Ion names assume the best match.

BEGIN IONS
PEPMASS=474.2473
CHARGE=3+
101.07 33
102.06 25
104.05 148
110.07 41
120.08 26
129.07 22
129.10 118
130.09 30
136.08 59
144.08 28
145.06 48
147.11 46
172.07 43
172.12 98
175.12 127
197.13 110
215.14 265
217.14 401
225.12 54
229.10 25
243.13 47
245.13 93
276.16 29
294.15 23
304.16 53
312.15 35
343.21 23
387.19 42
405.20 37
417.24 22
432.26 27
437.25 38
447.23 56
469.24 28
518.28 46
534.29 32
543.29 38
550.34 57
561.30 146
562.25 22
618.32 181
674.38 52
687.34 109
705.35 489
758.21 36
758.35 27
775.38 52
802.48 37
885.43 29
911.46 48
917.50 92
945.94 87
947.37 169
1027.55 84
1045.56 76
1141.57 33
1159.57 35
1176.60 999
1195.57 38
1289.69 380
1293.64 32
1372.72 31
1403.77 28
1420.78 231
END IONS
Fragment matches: 175.12 = y1+; 304.16 = y2+; 432.26 = y3+; 561.30 = y4+; 674.38 = y5+; 802.48 = y6+; 917.50 = y7+; 1045.56 = y8+; 1176.60 = y9+; 1289.69 = y10+; 245.13 = b2+; 543.29 = y4-H2O+; 1027.55 = y8-H2O+; 1159.57 = y9-NH3+; 217.14 = a2+; 215.14 = internal LE-CO; 225.12 = internal LE-H2O; 243.13 = internal LE; 387.19 = internal EKE; 101.07 = imm. Q; 102.06 = imm. E; 104.05 = imm. M
Shortlist:
1. MIMQDKLEKER	99%
Formula: C59H105N17O19S2
Monoisotopic mass: 1419.7214 Da
Mass error: -0.9 ppm
Cleavages seen: 10 of 10
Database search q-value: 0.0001
Neutral mass: 1419.720 Da
Order not fixed by the main ion series: none

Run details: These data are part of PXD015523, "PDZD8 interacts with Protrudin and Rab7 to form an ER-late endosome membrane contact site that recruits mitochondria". In terms of species, the sample is from Homo sapiens. Recorded for this sample: strain: HCT116; material: cells; treatment: DSP crosslinking; extract: immunoprecipitation, on-bead tryptic digest. The protein sample was treated with trypsin for digestion. The mass spectrometer used for acquisition was Q Exactive Plus. The peak lists were processed by MaxQuant, which moves fragments of known charge to their 1+ m/z.